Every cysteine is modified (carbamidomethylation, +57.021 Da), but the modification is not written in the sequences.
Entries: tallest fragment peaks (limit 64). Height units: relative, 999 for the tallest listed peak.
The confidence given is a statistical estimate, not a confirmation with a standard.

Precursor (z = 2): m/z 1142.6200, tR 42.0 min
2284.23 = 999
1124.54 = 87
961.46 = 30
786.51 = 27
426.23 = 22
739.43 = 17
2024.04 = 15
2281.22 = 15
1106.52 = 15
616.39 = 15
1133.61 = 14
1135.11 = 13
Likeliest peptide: APASVTVISGQEIEDGLIKDIK isolated at M+1, probability 0.50; alternatively APASVTVISGQ[Deamidated]EIEDGLIKDIK, probability 0.10
Observed mass: 2283.225 Da (M+1 peak)
Ion assignments under the best match: y5+ = 616.39, y7+ = 786.51, b5+ = 426.23, b8+ = 739.43, b20+ = 2024.04, precursor-NH3++ = 1133.61

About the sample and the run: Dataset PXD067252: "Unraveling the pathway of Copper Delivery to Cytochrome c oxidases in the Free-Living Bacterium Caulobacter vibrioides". The specimen is from Caulobacter vibrioides NA1000. Recorded for this sample: strain: NA1000; material: whole cells. Digestion enzyme: trypsin. The mass spectrometer used for acquisition was timsTOF Pro.